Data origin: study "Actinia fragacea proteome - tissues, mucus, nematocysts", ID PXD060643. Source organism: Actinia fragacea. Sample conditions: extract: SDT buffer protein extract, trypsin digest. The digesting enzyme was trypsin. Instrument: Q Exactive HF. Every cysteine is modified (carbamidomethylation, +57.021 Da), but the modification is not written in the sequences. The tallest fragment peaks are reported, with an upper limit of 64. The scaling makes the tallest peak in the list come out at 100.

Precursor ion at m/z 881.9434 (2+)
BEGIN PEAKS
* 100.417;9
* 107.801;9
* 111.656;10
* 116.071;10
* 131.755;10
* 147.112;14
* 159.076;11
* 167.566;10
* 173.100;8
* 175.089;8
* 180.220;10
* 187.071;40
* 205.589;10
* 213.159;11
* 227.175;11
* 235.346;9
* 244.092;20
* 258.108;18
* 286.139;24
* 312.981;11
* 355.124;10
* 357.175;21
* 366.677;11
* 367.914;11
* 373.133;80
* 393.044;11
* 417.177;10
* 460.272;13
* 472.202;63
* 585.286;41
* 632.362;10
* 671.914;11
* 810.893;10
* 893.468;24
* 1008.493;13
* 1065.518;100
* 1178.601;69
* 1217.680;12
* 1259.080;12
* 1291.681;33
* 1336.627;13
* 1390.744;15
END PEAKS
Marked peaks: 147.112 y1, 159.076 a2, 187.071 b2, 213.159 internal VI, 227.175 internal II, 244.092 b3, 258.108 internal AGE, 286.139 internal GEV, 355.124 b4-H2O, 357.175 internal AGEV, 373.133 b4, 460.272 y4, 472.202 b5, 585.286 b6, 632.362 y6, 893.468 y9, 1008.493 y10, 1065.518 y11, 1178.601 y12, 1291.681 y13, 1390.744 y14
Proposed sequence: DAGEVIIGDGGFTAALEK, probability 99%
Theoretical neutral mass: 1761.8785 Da | Precursor mass error: -3.5 ppm | Protein match: Betaine--homocysteine S-methyltransferase 1-like (LOC116295943, A0A6P8HTN5) | Observed mass: 1761.872 Da | Peptide ends: one end was not made by the enzyme | Order not shown by the fragments: D1-A2, G10-F12, T13-A14, A15-E17